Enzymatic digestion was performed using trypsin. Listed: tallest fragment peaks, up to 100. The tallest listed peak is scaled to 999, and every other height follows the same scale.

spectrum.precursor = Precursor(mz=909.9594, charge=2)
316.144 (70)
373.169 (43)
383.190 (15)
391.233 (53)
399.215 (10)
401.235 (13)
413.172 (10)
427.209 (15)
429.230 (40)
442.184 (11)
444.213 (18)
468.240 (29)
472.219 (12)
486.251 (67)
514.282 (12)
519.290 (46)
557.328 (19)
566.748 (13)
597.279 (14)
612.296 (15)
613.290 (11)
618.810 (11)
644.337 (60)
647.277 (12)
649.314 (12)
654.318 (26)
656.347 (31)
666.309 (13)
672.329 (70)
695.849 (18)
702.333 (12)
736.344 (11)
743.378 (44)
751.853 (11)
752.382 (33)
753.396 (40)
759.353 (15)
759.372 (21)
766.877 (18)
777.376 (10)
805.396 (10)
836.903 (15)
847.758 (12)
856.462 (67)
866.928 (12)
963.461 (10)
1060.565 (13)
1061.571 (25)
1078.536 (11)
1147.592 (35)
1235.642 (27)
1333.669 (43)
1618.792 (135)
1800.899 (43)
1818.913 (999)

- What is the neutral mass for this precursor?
  Evaluating 2 × (m/z − 1.00728) gives 1817.904 Da.

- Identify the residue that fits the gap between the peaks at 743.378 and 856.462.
  Gap: 113.084 | Match: leucine or isoleucine (L/I) | Residue mass: 113.084

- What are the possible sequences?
  SIDLGWSGFISHQMLK (99%)

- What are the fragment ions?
  391.233 → y3
519.290 → y4
656.347 → y5
743.378 → y6
856.462 → y7
1060.565 → y9
1147.592 → y10
1333.669 → y11
695.849 → y12^2
752.382 → y13^2
1618.792 → y14
316.144 → b3
429.230 → b4
486.251 → b5
672.329 → b6
759.353 → b7
963.461 → b9
836.903 → b15^2
468.240 → b5-H2O
654.318 → b6-H2O
401.235 → a4
644.337 → a6
1818.913 → precursor